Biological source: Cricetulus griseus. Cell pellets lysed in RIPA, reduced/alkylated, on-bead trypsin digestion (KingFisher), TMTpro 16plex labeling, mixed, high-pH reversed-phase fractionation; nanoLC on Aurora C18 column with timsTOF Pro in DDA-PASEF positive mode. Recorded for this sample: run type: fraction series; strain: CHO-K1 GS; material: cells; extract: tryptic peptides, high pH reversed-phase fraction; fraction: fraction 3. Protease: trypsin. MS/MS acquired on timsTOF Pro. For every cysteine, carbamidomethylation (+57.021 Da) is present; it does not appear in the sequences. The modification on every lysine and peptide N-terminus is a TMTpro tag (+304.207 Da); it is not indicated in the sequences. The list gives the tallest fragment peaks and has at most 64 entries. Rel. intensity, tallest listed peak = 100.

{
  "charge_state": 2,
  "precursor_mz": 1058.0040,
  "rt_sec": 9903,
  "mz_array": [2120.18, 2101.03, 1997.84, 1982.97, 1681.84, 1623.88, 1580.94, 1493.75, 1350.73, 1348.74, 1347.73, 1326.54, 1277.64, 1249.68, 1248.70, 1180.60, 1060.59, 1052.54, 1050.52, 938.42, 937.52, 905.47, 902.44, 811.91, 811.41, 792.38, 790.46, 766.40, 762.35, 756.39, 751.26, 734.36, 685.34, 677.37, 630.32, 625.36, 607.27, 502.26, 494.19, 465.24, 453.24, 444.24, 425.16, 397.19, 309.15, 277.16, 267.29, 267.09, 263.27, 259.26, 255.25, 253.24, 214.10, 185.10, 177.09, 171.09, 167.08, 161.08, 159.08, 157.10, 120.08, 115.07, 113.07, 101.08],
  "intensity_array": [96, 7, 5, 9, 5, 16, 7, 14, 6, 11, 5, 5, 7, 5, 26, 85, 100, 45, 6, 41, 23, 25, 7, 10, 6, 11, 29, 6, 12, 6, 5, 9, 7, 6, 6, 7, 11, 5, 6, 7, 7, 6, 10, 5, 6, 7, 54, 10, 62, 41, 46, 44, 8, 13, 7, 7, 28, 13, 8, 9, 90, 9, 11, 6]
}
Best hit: DVSALFPDVVNCMQTD - 0.40 or anything else - 0.60
Peaks accounted for: 494.19 -> y4; 677.37 -> b4; 790.46 -> b5; 937.52 -> b6; 1248.70 -> b9; 1347.73 -> b10; 120.08 -> immonium F